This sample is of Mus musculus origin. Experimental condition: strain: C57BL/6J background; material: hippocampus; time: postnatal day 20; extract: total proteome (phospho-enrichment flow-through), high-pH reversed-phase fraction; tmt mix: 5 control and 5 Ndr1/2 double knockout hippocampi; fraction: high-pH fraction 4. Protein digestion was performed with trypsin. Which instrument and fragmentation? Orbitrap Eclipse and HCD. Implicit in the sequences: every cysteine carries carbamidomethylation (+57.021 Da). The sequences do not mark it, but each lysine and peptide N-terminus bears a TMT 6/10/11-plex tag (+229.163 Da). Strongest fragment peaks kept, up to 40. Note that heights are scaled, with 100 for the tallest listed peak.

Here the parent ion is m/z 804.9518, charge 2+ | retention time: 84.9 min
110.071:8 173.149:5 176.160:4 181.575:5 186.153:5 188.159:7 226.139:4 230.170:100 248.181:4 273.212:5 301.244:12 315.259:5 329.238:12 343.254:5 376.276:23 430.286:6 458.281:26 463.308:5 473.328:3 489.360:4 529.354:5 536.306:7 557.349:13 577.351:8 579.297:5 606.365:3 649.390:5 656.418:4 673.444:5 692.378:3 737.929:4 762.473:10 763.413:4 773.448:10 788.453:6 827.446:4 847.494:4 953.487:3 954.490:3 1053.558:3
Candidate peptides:
- VEVVW[+3.9949]ADNSK, probable
Mods: oxidation to kynurenine on W5 | Calculated mass: 1607.8925 Da | Precursor error: -2.1 ppm | Intensity explained: 63% | Bond coverage: 9 of 9 | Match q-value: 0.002 | Source protein: (E3-independent) E2 ubiquitin-conjugating enzyme UBE2O (Ube2o, Q6ZPJ3) | Protein positions: 685-694 | Neutral mass: 1607.889 Da | Stretches of unproven order: none
Matched peaks:
y1+ 376.276
y2+ 463.308
y3+ 577.351
y4+ 692.378
y5+ 763.413
y6+ 953.487
b1+ 329.238
b2+ 458.281
b3+ 557.349
b4+ 656.418
a1+ 301.244
a2+ 430.286
a3+ 529.354
tag ion 230.170
y6+ isotope 954.490